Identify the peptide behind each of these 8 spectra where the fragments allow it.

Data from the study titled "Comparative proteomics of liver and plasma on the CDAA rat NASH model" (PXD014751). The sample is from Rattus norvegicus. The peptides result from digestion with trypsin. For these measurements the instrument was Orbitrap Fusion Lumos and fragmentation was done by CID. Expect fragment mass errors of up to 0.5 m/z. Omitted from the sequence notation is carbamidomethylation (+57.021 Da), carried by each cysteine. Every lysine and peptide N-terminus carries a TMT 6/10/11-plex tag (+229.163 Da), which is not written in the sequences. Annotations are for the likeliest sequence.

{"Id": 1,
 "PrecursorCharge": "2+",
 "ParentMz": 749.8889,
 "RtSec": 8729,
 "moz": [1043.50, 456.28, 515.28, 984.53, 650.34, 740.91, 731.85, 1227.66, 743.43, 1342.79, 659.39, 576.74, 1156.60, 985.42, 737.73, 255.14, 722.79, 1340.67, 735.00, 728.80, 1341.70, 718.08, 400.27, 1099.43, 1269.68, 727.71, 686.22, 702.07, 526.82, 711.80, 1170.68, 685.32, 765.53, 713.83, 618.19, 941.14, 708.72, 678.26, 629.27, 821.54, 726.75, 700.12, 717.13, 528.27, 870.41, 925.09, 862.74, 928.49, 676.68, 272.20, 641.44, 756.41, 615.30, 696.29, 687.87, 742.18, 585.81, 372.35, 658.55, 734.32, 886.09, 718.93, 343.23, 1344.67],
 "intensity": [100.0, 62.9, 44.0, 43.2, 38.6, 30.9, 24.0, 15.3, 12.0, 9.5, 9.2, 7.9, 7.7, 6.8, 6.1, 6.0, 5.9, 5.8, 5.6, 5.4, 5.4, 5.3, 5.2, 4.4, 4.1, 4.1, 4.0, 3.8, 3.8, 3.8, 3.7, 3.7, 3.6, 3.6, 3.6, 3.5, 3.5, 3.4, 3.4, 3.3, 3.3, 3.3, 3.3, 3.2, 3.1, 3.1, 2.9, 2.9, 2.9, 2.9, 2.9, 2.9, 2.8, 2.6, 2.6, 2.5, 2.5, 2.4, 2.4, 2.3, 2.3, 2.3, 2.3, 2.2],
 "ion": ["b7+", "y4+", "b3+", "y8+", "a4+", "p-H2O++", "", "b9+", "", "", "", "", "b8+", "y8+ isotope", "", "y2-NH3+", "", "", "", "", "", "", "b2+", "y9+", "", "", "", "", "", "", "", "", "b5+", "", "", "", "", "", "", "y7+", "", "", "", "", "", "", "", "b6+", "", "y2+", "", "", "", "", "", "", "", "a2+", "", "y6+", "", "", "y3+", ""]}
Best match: GLDYSYDLAPR
Assignment confidence: 99%
Share of listed intensity explained: 65%
Cleavages seen: 8 of 10
Order not shown by the fragments: G1-L2, P10-R11

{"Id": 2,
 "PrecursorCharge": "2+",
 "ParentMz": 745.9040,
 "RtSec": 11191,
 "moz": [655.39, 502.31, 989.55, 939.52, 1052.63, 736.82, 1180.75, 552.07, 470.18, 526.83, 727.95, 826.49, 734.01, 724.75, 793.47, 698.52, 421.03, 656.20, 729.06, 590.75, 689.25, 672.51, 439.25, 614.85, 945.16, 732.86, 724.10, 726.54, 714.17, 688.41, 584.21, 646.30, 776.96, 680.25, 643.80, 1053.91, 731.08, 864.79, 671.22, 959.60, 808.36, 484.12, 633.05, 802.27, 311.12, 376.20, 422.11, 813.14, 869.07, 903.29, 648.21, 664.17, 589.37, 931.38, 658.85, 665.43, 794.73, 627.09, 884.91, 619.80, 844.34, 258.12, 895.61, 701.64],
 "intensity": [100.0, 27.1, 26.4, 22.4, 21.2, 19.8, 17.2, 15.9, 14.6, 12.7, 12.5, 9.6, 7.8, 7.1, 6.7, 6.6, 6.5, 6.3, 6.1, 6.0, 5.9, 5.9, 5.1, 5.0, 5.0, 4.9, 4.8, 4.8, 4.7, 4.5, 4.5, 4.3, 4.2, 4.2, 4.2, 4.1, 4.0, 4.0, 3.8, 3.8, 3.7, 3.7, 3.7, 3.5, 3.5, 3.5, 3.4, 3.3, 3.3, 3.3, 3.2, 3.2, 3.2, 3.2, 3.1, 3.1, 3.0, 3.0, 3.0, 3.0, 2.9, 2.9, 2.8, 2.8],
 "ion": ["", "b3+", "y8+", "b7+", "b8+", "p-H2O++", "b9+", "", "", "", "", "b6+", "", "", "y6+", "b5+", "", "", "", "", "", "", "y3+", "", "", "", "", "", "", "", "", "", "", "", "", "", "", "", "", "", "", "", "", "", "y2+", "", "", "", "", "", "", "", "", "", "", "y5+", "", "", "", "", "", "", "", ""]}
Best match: NSAPVQILQEY
Assignment confidence: 99%
Share of listed intensity explained: 32%
Cleavages seen: 6 of 10
Order not shown by the fragments: N1-A3, P4-V5, E10-Y11

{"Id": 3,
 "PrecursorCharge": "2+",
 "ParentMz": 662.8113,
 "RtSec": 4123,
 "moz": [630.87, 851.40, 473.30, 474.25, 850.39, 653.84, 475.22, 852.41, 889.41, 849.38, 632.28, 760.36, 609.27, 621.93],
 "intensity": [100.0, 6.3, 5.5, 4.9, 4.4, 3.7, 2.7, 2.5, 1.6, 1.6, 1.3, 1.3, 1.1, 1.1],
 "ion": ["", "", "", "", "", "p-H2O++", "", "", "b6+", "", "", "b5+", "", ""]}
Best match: GALCEENM(+15.99)R
Assignment confidence: 25%

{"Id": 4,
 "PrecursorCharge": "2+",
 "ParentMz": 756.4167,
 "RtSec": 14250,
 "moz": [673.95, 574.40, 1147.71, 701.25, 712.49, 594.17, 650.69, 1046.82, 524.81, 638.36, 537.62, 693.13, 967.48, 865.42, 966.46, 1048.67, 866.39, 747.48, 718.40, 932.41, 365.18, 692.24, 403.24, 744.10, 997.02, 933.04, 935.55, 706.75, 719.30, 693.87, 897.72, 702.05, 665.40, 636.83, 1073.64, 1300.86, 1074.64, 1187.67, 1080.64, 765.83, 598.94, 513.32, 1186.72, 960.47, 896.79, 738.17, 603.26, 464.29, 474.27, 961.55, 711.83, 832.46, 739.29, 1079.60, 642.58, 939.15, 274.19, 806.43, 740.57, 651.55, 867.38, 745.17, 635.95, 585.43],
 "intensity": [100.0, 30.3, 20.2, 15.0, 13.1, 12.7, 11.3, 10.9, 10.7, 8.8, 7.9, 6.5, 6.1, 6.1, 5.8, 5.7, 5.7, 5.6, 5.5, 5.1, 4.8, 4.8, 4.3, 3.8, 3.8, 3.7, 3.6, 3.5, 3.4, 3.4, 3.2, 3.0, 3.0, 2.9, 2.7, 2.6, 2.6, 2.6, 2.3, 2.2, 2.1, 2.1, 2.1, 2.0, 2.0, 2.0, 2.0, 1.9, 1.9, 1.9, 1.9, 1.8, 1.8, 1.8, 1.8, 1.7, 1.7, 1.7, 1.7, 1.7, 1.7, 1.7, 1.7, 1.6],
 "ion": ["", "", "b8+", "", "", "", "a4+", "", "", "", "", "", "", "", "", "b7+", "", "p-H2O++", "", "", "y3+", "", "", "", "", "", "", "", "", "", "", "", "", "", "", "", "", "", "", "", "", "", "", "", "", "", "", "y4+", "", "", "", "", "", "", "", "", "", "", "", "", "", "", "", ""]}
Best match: VFTTQELVQAF
Assignment confidence: 70%

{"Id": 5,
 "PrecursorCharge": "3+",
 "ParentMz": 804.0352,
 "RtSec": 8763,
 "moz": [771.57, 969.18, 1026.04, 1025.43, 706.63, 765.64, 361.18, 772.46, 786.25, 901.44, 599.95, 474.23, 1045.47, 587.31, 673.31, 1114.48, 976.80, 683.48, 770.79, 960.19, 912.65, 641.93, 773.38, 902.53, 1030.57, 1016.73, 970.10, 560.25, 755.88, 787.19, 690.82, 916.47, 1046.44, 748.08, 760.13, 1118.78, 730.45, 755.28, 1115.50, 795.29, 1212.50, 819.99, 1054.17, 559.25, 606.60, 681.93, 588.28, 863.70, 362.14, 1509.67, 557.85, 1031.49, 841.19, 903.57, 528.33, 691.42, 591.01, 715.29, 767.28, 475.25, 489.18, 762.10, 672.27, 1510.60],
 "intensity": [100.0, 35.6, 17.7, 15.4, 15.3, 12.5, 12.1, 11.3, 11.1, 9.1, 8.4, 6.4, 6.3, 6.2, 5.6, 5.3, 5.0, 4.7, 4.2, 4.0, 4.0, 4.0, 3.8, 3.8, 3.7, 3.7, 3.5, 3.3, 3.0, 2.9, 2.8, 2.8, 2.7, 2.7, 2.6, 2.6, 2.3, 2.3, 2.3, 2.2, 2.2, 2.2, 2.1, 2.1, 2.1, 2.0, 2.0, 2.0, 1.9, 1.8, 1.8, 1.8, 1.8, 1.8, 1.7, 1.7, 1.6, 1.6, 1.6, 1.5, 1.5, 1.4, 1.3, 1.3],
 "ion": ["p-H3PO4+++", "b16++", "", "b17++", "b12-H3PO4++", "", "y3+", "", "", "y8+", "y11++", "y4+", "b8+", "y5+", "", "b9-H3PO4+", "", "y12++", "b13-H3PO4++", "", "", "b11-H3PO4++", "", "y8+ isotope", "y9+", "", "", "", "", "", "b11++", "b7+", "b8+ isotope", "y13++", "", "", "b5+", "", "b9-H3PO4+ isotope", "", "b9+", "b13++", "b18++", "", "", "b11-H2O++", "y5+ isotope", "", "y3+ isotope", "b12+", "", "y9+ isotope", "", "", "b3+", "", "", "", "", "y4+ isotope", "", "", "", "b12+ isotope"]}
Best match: VAQSDGEES(+79.97)PAEEGQLLGER
Assignment confidence: 99%
Share of listed intensity explained: 69%
Cleavages seen: 12 of 19
Protein: Protein transport protein Sec31A (Sec31a, Q9Z2Q1)
Order not shown by the fragments: V1-Q3, S4-D5, G6-E7, P10-A11, G14-Q15, E19-R20

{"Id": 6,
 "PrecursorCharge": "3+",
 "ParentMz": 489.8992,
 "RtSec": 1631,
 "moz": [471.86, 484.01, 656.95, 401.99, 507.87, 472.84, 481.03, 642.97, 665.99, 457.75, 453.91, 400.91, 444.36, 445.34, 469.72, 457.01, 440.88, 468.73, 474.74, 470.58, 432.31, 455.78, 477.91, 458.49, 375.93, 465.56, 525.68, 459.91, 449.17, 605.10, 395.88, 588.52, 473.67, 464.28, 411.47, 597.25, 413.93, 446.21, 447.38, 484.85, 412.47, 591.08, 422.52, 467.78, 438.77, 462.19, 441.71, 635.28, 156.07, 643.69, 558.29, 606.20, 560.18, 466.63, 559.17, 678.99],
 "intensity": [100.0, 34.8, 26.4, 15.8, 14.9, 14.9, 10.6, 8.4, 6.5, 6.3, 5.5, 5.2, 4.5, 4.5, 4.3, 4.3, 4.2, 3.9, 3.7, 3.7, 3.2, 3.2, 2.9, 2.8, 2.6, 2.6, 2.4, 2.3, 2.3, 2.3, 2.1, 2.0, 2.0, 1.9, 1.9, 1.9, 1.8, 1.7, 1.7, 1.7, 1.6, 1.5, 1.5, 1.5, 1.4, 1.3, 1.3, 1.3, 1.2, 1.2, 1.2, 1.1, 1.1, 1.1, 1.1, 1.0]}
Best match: unidentified

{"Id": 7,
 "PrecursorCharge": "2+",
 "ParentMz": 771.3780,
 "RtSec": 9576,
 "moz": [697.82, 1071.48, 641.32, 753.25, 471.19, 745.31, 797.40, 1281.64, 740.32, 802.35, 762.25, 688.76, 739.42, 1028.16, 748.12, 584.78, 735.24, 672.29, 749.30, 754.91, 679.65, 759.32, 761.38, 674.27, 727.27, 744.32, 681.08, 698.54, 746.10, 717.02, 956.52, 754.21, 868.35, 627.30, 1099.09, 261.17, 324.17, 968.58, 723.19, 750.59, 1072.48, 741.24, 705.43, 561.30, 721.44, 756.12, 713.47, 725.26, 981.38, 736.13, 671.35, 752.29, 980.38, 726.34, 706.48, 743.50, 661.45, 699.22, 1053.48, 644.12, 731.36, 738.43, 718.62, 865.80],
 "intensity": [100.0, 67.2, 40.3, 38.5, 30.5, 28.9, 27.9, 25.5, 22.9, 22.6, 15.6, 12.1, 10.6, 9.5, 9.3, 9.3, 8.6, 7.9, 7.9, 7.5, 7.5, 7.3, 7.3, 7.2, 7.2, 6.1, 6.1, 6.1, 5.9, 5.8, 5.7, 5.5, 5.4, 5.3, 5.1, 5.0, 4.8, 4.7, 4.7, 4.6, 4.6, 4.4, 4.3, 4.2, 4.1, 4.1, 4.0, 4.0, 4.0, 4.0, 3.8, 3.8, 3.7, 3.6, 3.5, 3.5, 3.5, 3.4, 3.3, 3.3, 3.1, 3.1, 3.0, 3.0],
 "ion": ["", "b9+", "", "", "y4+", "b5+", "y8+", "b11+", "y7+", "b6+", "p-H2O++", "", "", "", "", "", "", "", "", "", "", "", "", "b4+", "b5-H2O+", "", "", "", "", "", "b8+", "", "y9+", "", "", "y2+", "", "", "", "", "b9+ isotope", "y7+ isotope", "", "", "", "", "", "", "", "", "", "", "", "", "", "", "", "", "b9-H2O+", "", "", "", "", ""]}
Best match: EGEEAGPGDPLLE
Assignment confidence: 99%
Share of listed intensity explained: 40%
Cleavages seen: 6 of 12
Protein: Hsp90 co-chaperone Cdc37 (Cdc37, Q63692)
Order not shown by the fragments: E1-E4, P7-G8, P10-L11, L12-E13

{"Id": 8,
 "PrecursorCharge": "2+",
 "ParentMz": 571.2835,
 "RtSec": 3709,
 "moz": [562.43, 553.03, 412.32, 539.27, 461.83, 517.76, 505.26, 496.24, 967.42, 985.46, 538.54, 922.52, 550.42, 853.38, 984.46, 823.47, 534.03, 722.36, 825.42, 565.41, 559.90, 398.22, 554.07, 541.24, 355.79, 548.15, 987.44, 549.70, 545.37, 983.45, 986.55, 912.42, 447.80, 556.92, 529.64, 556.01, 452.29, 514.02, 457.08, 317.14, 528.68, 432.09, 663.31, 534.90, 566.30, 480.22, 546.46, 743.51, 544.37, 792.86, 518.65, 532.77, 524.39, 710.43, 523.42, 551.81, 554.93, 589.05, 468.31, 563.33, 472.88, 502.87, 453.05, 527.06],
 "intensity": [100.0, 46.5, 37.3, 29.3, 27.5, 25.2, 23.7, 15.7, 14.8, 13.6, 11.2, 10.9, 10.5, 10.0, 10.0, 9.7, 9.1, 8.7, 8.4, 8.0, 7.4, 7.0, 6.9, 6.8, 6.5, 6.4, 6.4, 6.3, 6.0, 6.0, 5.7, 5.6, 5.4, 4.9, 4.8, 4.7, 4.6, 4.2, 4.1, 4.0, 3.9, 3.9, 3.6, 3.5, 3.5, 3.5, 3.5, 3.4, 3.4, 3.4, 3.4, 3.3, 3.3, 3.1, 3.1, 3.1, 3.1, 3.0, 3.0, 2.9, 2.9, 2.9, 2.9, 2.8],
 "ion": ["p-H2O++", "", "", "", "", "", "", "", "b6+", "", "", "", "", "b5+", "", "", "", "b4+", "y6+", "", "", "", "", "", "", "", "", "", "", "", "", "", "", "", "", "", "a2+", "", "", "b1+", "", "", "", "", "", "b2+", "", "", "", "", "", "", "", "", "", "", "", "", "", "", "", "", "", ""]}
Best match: SYQNMNR
Assignment confidence: 95%
Share of listed intensity explained: 25%
Cleavages seen: 5 of 6
Order not shown by the fragments: Q3-N4